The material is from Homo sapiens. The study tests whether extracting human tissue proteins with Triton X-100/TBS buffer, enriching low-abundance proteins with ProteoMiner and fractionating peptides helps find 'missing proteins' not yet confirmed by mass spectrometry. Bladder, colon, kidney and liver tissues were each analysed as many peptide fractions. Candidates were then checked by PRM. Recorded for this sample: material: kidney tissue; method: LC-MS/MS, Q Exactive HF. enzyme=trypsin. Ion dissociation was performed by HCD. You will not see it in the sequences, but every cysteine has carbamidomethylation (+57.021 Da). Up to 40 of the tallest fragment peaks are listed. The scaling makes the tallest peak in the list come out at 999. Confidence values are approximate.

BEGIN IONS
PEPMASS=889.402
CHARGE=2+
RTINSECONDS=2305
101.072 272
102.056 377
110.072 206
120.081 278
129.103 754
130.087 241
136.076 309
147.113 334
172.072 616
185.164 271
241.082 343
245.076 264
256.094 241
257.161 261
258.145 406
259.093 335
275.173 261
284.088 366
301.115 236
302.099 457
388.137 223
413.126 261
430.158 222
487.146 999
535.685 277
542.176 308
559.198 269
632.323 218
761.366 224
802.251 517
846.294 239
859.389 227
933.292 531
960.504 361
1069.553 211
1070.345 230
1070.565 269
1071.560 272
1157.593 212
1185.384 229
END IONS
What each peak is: [(147.113, "y1"), (275.173, "y2"), (632.323, "y5"), (761.366, "y6"), (960.504, "y8"), (172.072, "b1"), (301.115, "b2"), (430.158, "b3"), (559.198, "b4"), (129.103, "y1-H2O"), (130.087, "y1-NH3"), (257.161, "y2-H2O"), (258.145, "y2-NH3"), (1070.565, "y9-H2O"), (284.088, "b2-NH3"), (413.126, "b3-NH3"), (542.176, "b4-NH3"), (388.137, "internal-EEE"), (101.072, "imm(Q)"), (102.056, "imm(E)"), (1071.560, "y9-H2O M+1")]
Call: [+43.0058]-QEEEMQAKEDELQK
Confidence: firm
Elemental formula: C71H116N20O31S
Explained intensity: 51%
Cleavages seen: 9 of 13
Source protein: Myosin-11 (MYH11, P35749)
Position in protein: 850-863
Protein's organism: Homo sapiens